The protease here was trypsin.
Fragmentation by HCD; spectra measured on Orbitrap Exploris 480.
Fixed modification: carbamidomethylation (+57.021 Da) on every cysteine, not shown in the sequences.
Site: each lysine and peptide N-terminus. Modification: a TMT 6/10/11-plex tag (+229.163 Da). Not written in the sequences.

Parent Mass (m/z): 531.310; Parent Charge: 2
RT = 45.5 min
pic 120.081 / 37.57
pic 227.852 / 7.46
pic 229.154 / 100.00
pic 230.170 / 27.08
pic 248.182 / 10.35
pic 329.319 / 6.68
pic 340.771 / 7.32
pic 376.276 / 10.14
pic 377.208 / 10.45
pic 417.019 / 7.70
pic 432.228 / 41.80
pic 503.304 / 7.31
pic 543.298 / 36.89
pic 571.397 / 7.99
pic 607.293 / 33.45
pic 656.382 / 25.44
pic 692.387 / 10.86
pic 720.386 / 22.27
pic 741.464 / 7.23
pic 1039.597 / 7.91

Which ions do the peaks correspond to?
y2 229.154, whole tag 230.170, b1 377.208, b3-CH4SO 543.298, b3 607.293, b4-CH4SO 656.382, a4 692.387, b4 720.386

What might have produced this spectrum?
1. M[Oxidation]TELLPL, 0.98

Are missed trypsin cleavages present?
Count: 0.